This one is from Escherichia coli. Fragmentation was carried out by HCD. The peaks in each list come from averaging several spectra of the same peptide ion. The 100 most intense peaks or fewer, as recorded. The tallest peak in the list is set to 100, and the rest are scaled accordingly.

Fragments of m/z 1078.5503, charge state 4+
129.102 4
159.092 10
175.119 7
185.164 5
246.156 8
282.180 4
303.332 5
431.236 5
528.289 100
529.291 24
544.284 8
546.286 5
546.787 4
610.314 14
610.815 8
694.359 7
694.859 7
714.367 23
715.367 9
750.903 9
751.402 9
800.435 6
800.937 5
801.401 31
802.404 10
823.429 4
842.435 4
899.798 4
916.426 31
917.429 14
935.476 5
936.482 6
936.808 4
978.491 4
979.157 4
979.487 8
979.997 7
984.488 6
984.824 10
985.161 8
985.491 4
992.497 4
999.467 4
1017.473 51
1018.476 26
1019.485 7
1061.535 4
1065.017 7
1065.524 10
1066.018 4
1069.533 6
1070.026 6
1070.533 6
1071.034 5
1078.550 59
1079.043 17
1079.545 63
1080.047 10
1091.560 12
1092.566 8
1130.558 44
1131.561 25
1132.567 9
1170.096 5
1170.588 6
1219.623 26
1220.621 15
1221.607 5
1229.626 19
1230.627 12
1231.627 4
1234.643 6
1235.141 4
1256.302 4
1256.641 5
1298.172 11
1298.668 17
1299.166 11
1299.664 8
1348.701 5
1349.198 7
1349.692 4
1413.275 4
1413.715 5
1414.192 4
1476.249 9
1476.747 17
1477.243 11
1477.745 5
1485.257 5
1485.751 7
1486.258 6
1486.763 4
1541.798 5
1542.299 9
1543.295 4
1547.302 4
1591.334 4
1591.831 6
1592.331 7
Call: AGSATRPFFGVQPALVDNEGNPLKGATEGSLVITDSWPGQAR
Probability correct: 0.99
PTMs: none
Chemical formula: C190H296N54O61
Matched intensity: 80%
Cleavages seen: 24 of 41
Order not fixed by the main ion series: A1-R6, P7-F9, P13-A14, D17-E19, G20-N21, P22-L23, K24-A26, E28-S30, G39-Q40
What each peak is:
175.119 → y1
246.156 → y2
431.236 → y4
528.289 → y5
714.367 → y6
801.401 → y7
916.426 → y8
1017.473 → y9
1130.558 → y10
1229.626 → y11
544.284 → b6
935.476 → b9
992.497 → b10
1091.560 → b11
546.286 → b11²⁺
1219.623 → b12
610.314 → b12²⁺
694.359 → b14²⁺
750.903 → b15²⁺
800.435 → b16²⁺
979.487 → b19²⁺
1065.017 → b21²⁺
1170.096 → b23²⁺
1298.172 → b26²⁺
1348.701 → b27²⁺
1485.257 → b30²⁺
1541.798 → b31²⁺
1591.334 → b32²⁺
999.467 → y9-H2O
978.491 → y19-NH3²⁺
1476.249 → b30-H2O²⁺
1078.550 → p⁴⁺
282.180 → int PAL
159.092 → imm. W
529.291 → y5 isotope
546.787 → b11²⁺ isotope
610.815 → b12²⁺ isotope
694.859 → b14²⁺ isotope
715.367 → y6 isotope
751.402 → b15²⁺ isotope
800.937 → b16²⁺ isotope
802.404 → y7 isotope
917.429 → y8 isotope
979.997 → b19²⁺ isotope
1018.476 → y9 isotope
1019.485 → y9 2nd isotope
1065.524 → b21²⁺ isotope
1066.018 → b21²⁺ 2nd isotope
1092.566 → b11 isotope
1131.561 → y10 isotope
1132.567 → y10 2nd isotope
1170.588 → b23²⁺ isotope
1220.621 → b12 isotope
1221.607 → b12 2nd isotope
1230.627 → y11 isotope
1231.627 → y11 2nd isotope
1298.668 → b26²⁺ isotope
1299.166 → b26²⁺ 2nd isotope
1299.664 → b26²⁺ 3rd isotope
1349.198 → b27²⁺ isotope
1349.692 → b27²⁺ 2nd isotope
1476.747 → b30-H2O²⁺ isotope
1477.243 → b30-H2O²⁺ 2nd isotope
1477.745 → b30-H2O²⁺ 3rd isotope
1485.751 → b30²⁺ isotope
1486.258 → b30²⁺ 2nd isotope
1486.763 → b30²⁺ 3rd isotope
1542.299 → b31²⁺ isotope
1591.831 → b32²⁺ isotope
1592.331 → b32²⁺ 2nd isotope